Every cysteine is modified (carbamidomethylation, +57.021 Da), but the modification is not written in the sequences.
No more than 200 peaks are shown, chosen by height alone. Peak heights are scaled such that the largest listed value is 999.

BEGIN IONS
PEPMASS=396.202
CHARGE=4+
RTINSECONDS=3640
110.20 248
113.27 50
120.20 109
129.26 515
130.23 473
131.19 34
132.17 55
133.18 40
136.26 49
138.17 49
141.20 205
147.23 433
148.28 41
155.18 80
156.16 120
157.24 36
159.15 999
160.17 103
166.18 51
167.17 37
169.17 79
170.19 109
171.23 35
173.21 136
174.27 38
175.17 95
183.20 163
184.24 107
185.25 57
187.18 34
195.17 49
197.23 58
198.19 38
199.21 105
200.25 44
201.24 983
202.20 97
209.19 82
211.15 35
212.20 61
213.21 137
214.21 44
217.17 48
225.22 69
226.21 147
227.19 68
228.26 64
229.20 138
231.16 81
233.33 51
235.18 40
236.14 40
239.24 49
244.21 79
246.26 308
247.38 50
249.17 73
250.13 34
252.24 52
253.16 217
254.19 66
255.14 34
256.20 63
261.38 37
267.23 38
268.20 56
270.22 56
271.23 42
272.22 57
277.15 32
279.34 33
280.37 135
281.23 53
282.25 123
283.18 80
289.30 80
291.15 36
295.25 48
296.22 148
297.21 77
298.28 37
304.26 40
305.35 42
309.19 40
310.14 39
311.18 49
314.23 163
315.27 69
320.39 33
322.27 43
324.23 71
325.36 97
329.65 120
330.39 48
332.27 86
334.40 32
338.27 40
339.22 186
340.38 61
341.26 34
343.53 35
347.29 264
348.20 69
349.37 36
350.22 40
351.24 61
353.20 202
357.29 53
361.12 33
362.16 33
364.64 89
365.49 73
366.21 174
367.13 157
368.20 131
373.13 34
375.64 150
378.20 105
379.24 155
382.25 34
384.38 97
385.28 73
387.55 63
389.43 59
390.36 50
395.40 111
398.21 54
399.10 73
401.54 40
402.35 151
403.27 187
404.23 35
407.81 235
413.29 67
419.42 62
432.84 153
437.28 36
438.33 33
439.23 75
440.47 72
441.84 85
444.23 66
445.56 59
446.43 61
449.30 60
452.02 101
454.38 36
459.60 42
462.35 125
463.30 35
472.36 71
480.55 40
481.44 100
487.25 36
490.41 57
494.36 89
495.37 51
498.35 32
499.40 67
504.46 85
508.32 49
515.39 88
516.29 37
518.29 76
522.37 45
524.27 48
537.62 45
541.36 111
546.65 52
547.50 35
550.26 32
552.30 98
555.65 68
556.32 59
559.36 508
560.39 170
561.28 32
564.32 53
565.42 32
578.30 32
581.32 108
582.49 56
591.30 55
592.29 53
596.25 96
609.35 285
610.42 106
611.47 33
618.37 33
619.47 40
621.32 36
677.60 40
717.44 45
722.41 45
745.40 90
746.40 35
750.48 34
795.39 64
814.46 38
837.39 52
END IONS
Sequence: DLDKLDHWPDTVK (confidence 99%)
PTMs: none; Elemental formula: C71H108N18O23; Calculated monoisotopic mass: 1580.7835 Da; Intensity explained: 27%; Bonds covered: 8 of 12; Precursor neutral mass: 1580.779 Da
Fragment ions: 147.23 -> y1+; 246.26 -> y2+; 347.29 -> y3+; 462.35 -> y4+; 559.36 -> y5+; 745.40 -> y6+; 441.84 -> y7++; 229.20 -> b2+; 129.26 -> y1-H2O+; 541.36 -> y5-H2O+; 201.24 -> a2+; 110.20 -> immonium H; 159.15 -> immonium W; 463.30 -> y4+ iso1; 560.39 -> y5+ iso1; 746.40 -> y6+ iso1

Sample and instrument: Experimental condition: organism: Salmonella enterica serovar Typhimurium; material: cells; medium: M9CA medium with glucose. The proteins were cleaved with trypsin. Spectrometer: Orbitrap Fusion Lumos. Expect fragment mass errors of up to 0.5 m/z.